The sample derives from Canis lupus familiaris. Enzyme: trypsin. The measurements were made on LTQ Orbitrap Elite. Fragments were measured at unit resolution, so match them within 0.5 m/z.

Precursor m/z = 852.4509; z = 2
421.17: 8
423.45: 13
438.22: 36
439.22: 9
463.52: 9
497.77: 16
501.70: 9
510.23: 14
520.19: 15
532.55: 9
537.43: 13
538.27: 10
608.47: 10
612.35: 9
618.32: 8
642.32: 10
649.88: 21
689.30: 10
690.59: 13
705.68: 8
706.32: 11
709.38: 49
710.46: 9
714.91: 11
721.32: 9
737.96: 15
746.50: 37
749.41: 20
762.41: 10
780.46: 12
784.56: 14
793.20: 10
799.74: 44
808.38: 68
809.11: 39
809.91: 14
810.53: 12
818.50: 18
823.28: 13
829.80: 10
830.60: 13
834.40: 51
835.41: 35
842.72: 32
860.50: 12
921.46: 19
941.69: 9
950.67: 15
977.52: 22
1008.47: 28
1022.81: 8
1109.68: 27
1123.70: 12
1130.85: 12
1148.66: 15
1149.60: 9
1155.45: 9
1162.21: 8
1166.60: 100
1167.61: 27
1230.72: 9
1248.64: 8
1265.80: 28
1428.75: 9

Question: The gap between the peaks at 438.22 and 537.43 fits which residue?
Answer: The interval measures 99.21 and matches valine (V), residue mass 99.07.

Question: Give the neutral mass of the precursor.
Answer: 1702.887 Da, which is the difference m/z − 1.00728 multiplied by 2.

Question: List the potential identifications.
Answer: TSSYVGTSIVTAVGFSK
Confidence: 99%

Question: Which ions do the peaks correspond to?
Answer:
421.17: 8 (b(4)-H2O+ or y(4)-NH3+)
423.45: 13 (?)
438.22: 36 (y(4)+)
439.22: 9 (?)
463.52: 9 (?)
497.77: 16 (?)
501.70: 9 (?)
510.23: 14 (a(5)+)
520.19: 15 (b(5)-H2O+ or y(5)-NH3+)
532.55: 9 (?)
537.43: 13 (y(5)+)
538.27: 10 (?)
608.47: 10 (y(6)+)
612.35: 9 (?)
618.32: 8 (?)
642.32: 10 (?)
649.88: 21 (?)
689.30: 10 (?)
690.59: 13 (?)
705.68: 8 (?)
706.32: 11 (?)
709.38: 49 (y(7)+)
710.46: 9 (y(7)+ isotope)
714.91: 11 (y(14)++)
721.32: 9 (?)
737.96: 15 (?)
746.50: 37 (?)
749.41: 20 (?)
762.41: 10 (?)
780.46: 12 (?)
784.56: 14 (?)
793.20: 10 (?)
799.74: 44 (?)
808.38: 68 (y(8)+)
809.11: 39 (?)
809.91: 14 (?)
810.53: 12 (?)
818.50: 18 (?)
823.28: 13 (?)
829.80: 10 (?)
830.60: 13 (?)
834.40: 51 (?)
835.41: 35 (?)
842.72: 32 (?)
860.50: 12 (?)
921.46: 19 (y(9)+)
941.69: 9 (?)
950.67: 15 (?)
977.52: 22 (b(10)-H2O+)
1008.47: 28 (y(10)+)
1022.81: 8 (?)
1109.68: 27 (y(11)+)
1123.70: 12 (?)
1130.85: 12 (?)
1148.66: 15 (y(12)-H2O+)
1149.60: 9 (?)
1155.45: 9 (?)
1162.21: 8 (?)
1166.60: 100 (y(12)+)
1167.61: 27 (?)
1230.72: 9 (?)
1248.64: 8 (b(13)-H2O+ or y(13)-NH3+)
1265.80: 28 (y(13)+)
1428.75: 9 (y(14)+)

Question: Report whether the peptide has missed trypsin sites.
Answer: No, none.

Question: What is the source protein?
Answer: Claudin-2 (CLDN2, Q95KM6), residues 32 to 48; it is shared, with other genes numbering 3.

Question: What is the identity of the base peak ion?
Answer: The peak at m/z 1166.60 is the ion y(12)+, which here means the last 12 residues (GTSIVTAVGFSK), charge 1+.

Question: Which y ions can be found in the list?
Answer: y4, y5, y6, y7, y8, y9, y10, y11, y12, y13 and y14.